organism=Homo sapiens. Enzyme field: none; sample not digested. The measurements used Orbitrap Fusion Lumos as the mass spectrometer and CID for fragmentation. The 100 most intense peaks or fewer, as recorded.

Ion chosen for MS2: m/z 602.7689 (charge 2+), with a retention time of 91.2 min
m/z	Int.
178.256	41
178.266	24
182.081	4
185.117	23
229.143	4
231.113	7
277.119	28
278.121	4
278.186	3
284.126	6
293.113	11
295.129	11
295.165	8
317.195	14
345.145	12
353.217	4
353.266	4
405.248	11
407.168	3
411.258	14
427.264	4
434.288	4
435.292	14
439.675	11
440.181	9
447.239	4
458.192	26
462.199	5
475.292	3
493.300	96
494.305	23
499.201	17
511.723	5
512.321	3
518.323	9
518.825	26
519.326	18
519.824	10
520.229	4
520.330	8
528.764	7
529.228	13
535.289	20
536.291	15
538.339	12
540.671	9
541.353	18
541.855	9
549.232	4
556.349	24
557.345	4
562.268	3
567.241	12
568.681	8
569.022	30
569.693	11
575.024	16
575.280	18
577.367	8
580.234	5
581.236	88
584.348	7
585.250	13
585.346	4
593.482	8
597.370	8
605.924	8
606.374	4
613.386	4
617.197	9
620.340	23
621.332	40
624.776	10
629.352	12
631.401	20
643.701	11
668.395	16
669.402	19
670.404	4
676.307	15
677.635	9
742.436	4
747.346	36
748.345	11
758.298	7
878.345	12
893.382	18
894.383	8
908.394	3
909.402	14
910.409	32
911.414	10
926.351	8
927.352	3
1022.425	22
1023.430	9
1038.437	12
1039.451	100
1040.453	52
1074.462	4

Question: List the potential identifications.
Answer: LFWDNAYEF
Reliability: 99%
Lower-ranked matches: none found

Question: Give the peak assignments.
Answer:
- 277.119: y2-H2O
- 278.121: y2-H2O 13C
- 295.129: y2
- 440.181: y3-H2O
- 447.239: b3
- 458.192: y3
- 529.228: y4
- 562.268: b4
- 676.307: b5
- 747.346: b6
- 748.345: b6 13C
- 758.298: y6
- 893.382: b7-NH3
- 894.383: b7-NH3 13C
- 910.409: b7
- 911.414: b7 13C
- 1022.425: b8-NH3
- 1023.430: b8-NH3 13C
- 1039.451: b8
- 1040.453: b8 13C

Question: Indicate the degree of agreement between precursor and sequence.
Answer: A theoretical m/z of 602.7691 puts the error at -0.4 ppm.